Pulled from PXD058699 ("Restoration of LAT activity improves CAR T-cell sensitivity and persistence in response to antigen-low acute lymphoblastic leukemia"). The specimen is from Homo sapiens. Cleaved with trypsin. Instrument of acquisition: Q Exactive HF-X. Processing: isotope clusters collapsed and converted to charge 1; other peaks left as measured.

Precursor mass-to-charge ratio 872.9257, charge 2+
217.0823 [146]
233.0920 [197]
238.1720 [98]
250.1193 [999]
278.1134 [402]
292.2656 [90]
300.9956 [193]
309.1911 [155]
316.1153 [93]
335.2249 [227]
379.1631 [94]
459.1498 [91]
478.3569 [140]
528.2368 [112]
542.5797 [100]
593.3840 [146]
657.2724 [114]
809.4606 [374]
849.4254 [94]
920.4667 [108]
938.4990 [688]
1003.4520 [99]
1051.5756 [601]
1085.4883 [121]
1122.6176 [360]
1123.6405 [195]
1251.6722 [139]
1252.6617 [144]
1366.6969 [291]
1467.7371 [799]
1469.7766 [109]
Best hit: NYTDEAIETDDLTIK(+4) (almost certain, 99%)
Modified residues: a SILAC label on K15 | Error: +0.9 ppm | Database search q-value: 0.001 | Neutral mass: 1743.837 Da | Order taken from the database: N1-Y2, T9-D10, L12-K15
Annotation: 478.3569 [y4] | 593.3840 [y5 +D] | 809.4606 [y7 +TD] | 938.4990 [y8 +E] | 1051.5756 [y9 +I] | 1122.6176 [y10 +A] | 1251.6722 [y11 +E] | 1366.6969 [y12 +D] | 1467.7371 [y13 +T] | 278.1134 [b2 +NY] | 379.1631 [b3 +T] | 250.1193 [a2] | 217.0823 [internal-TD] | 316.1153 [internal-DEA]